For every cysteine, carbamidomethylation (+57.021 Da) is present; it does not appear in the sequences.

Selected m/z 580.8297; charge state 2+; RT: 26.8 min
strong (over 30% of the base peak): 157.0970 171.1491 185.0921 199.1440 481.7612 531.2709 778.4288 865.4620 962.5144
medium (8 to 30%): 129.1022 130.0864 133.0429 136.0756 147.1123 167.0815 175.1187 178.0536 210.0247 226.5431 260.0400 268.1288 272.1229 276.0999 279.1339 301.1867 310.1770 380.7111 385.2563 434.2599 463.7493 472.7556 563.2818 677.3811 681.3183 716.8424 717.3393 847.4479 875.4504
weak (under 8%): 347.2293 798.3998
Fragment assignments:
- 147.1123: y1
- 347.2293: y3
- 434.2599: y4
- 677.3811: y7
- 778.4288: y8
- 865.4620: y9
- 962.5144: y10
- 481.7612: y10^2
- 199.1440: b2
- 129.1022: y1-H2O
- 130.0864: y1-NH3
- 380.7111: y8-H2O^2
- 847.4479: y9-H2O
- 472.7556: y10-H2O^2
- 171.1491: a2
- 157.0970: internal-PS-CO
- 167.0815: internal-PS-H2O
- 185.0921: internal-PS
Proposed peptide: VVPSTGSVSTVK - very strong
Modified residues: none
Precursor mass error: -0.0 ppm
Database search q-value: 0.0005
Protein match: Carbohydrate ABC transporter permease (CBS1_09110, A0AAE5XDI3)
Location: 55-66
Species: Fervidobacterium changbaicum
Observed mass: 1159.645 Da

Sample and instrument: The analysed material came from Fervidobacterium changbaicum. Sample conditions: strain: CBS-1; genome: CP026721. Enzyme used for proteolysis: trypsin. The spectra were recorded on Orbitrap Exploris 480.